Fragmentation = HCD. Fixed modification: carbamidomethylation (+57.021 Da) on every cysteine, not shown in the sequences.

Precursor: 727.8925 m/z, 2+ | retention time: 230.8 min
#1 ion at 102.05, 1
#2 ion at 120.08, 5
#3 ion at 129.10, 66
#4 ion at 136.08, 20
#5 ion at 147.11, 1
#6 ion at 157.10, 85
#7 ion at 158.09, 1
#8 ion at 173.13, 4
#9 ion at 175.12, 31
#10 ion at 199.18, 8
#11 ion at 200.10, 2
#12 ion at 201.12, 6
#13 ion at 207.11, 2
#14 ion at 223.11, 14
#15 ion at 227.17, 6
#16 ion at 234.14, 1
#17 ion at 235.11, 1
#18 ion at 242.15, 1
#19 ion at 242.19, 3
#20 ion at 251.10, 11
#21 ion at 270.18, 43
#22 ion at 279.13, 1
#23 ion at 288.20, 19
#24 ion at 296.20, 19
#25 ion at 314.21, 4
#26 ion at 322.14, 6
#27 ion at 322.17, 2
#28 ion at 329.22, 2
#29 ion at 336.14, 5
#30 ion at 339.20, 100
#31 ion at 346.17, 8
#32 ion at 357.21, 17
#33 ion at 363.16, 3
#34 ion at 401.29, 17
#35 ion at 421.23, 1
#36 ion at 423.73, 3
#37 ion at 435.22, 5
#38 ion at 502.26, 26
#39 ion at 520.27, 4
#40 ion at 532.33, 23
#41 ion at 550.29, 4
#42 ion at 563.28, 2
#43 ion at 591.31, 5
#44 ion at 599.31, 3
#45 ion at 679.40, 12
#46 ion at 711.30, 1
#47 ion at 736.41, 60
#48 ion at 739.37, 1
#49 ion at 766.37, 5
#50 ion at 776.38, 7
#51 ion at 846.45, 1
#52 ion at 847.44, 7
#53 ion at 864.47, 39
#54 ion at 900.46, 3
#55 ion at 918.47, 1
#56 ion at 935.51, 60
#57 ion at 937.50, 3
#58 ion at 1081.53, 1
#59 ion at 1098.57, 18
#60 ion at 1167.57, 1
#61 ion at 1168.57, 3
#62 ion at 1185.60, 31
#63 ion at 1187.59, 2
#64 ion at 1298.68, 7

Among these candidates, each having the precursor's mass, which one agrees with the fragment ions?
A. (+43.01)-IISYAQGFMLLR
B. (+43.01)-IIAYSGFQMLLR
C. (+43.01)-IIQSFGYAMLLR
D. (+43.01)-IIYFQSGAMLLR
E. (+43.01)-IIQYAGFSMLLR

Best fit: A
The b and y ions that match come to 18 for A, 11 for B, 9 for C, 9 for D and 9 for E.

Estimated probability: 99%
Identified fragments:
339.20 → b3-H2O
157.10 → b1
129.10 → a1
935.51 → y8
736.41 → y6
270.18 → b2
864.47 → y7
1185.60 → y10
175.12 → y1
502.26 → b4-H2O
532.33 → y4
136.08 → immonium Y
288.20 → y2
1098.57 → y9
401.29 → y3
357.21 → b3
223.11 → internal-SY-CO
679.40 → y5
251.10 → internal-SY
199.18 → internal-LL-CO
1298.68 → y11
776.38 → b7
847.44 → y7-NH3
322.14 → internal-SYA
201.12 → internal-IS
227.17 → internal-LL
120.08 → immonium F
435.22 → internal-ISYA
336.14 → internal-GFM
591.31 → b5
173.13 → internal-IS-CO
520.27 → b4
1168.57 → y10-NH3
242.19 → a2
363.16 → internal-YAQ
200.10 → internal-AQ
329.22 → a3
207.11 → internal-YA-CO
918.47 → y8-NH3
235.11 → internal-YA
1081.53 → y9-NH3
1167.57 → b10
158.09 → y1-NH3